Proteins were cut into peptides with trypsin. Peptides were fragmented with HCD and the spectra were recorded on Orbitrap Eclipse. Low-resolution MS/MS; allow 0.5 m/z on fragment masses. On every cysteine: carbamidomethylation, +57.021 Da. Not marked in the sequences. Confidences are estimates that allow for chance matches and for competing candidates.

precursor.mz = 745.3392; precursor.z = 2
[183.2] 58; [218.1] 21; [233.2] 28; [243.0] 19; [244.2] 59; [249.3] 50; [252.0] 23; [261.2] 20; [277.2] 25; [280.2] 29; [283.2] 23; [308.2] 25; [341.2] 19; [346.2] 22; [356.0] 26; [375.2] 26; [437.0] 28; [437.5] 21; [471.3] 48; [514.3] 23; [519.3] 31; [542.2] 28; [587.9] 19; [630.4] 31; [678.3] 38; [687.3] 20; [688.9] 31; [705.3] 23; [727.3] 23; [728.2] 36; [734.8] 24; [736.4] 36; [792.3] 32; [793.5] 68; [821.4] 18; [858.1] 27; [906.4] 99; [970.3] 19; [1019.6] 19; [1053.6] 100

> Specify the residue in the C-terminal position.
Residue: lysine (K).

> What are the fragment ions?
244.2 y2
375.2 y3
678.3 y6
793.5 y7
906.4 y8
1053.6 y9
688.9 y11 2+
277.2 b2
249.3 a2
736.4 parent-H2O 2+

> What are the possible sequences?
- LYCFLDTDSMPK, very strong

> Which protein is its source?
Unconventional myosin-X (Myo10, F8VQB6), residues 1792 to 1803.

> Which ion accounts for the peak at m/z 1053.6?
m/z 1053.6: y9, the last 9 residues (FLDTDSMPK), charge 1+.

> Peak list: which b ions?
b2.

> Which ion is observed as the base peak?
Ion: y9. m/z: 1053.6. Corresponds to the last 9 residues (FLDTDSMPK), charge 1+.